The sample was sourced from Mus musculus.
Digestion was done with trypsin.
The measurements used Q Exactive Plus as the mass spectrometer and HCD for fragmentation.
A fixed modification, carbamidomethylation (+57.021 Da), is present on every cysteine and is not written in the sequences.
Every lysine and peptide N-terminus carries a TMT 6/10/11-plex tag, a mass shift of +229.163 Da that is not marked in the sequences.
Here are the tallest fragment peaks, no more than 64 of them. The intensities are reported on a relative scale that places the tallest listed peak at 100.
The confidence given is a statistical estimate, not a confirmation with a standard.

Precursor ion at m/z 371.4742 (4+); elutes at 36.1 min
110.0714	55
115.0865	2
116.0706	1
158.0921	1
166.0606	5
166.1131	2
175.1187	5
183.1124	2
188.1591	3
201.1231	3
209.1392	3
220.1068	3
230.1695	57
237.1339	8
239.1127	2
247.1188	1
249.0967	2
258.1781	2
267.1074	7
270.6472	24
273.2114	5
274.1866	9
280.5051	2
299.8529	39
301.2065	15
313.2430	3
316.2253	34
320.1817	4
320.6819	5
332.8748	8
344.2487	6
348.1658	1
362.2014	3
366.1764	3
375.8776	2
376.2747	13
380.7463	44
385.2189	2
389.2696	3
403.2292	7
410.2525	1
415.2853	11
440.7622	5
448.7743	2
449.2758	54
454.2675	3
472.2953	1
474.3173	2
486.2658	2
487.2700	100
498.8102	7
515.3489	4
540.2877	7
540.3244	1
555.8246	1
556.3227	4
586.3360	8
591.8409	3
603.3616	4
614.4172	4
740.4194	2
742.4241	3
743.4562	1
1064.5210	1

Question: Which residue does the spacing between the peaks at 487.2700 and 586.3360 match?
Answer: The observed gap, 99.0660, agrees with the residue mass of valine (V), 99.0684.

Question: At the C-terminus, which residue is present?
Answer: Lysine, symbol K.

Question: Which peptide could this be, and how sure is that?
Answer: AADVHEVRK (confidence 99%)

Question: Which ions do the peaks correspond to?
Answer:
- H immonium, 110.0714
- int. VH-CO, 209.1392
- cleaved tag, 230.1695
- int. VH, 237.1339
- int. HE-CO, 239.1127
- int. HE-H2O, 249.0967
- y2-NH3++, 258.1781
- int. HE, 267.1074
- a1, 273.2114
- y5+++, 299.8529
- b1, 301.2065
- y3++, 316.2253
- y6+++, 332.8748
- a2, 344.2487
- int. VHE-H2O, 348.1658
- b5++, 362.2014
- int. VHE, 366.1764
- y1, 376.2747
- y4++, 380.7463
- int. EVR, 385.2189
- y5-NH3++, 440.7622
- y5++, 449.2758
- b3, 487.2700
- y6++, 498.8102
- y2-NH3, 515.3489
- y7++, 556.3227
- b4, 586.3360
- y8++, 591.8409
- y3-NH3, 614.4172
- y4-NH3, 743.4562

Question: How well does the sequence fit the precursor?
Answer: Error -2.9 ppm vs. calculated m/z 371.4753.

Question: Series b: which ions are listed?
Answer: b1, b3, b4 and b5.

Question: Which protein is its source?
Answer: Pyruvate kinase PKM (Pkm, P52480), residues 248 to 256.

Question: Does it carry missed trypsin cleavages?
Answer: The sequence shows 1: after R8.